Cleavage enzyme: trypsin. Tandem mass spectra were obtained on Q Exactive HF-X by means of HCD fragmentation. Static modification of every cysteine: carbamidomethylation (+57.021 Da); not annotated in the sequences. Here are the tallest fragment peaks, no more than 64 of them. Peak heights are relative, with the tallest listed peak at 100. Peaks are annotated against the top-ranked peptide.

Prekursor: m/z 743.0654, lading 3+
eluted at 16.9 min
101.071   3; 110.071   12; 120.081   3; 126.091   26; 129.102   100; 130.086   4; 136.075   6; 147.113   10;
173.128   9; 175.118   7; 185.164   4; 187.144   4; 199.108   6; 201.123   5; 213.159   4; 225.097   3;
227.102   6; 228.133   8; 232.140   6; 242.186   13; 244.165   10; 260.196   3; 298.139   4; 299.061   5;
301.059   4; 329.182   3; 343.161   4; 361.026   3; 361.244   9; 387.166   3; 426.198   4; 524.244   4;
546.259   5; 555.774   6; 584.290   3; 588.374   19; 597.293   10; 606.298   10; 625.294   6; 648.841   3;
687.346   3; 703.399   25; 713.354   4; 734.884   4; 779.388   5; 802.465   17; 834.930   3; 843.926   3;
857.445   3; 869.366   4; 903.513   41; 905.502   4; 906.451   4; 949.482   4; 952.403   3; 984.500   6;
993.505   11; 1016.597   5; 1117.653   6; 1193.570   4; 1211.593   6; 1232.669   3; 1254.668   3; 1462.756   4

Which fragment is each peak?
imm(H)	110.071
imm(K(ac)-NH3)	126.091
y(1)-H2O	129.102
y(1)-NH3	130.086
y(1)	147.113
internal-TV-CO	173.128
internal-TV	201.123
internal-SH	225.097
internal-GK(ac)	228.133
b(2)	242.186
y(2)	260.196
internal-KAE	329.182
internal-DGK(ac)	343.161
y(3)	361.244
b(10)++	555.774
y(5)	588.374
b(11)-H2O++	597.293
b(11)++	606.298
y(6)	703.399
y(7)	802.465
y(15)-H2O++	834.930
y(15)++	843.926
y(8)	903.513
y(17)-NH3++	949.482
b(18)++	984.500
y(18)++	993.505
y(9)	1016.597
y(10)	1117.653
b(11)-H2O	1193.570
b(11)	1211.593
y(11)	1232.669
y(13)	1462.756

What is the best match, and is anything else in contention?
LKAEVSHTEDTITVDGK(ac)TIK (confidence 99%)

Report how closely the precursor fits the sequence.
From the calculated m/z, 743.0654, an error of 0.0 ppm follows.

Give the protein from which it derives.
Glyceraldehyde-3-phosphate dehydrogenase (gap, Q9Z518), residues 55 to 74.